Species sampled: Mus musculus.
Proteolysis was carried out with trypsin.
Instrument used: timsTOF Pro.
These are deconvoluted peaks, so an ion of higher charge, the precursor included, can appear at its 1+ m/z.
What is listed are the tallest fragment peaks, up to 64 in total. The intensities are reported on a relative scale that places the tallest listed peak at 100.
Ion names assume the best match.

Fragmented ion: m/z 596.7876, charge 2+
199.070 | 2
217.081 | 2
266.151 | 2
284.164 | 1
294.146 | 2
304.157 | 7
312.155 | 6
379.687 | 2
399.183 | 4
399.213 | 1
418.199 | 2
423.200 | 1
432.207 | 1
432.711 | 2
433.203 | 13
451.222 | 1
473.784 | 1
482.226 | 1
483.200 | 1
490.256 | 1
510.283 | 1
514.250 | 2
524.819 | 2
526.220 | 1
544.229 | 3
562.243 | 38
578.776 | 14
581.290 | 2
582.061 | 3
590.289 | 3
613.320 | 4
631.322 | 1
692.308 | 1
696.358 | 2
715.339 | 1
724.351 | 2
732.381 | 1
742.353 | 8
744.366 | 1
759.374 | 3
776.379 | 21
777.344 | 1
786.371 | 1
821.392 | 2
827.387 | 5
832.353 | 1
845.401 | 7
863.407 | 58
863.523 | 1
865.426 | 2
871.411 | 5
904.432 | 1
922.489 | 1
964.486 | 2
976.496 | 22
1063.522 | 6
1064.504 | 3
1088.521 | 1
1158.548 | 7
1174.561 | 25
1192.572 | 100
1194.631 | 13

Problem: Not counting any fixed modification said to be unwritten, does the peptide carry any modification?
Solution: The answer is yes: hydroxyisobutyrylation on K5.

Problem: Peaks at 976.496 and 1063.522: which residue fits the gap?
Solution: Gap: 87.026 | Match: serine (S) | Residue mass: 87.032

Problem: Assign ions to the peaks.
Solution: b2-H2O = 199.070; b2 = 217.081; y2 = 304.157; b3-H2O = 312.155; y5-H2O(2+) = 379.687; b4-H2O = 399.183; y6-H2O(2+) = 423.200; y6(2+) = 432.207; y3 = 433.203; y4-H2O = 544.229; y4 = 562.243; b5-H2O = 613.320; b5 = 631.322; b6-H2O = 742.353; y5 = 776.379; y6-H2O = 845.401; y6 = 863.407; b7-H2O = 871.411; y7 = 976.496; y8 = 1063.522; parent = 1192.572

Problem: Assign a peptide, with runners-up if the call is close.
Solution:
1) ESLSK[+86.0368]EEER: probable

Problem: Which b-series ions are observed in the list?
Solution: b2 and b5.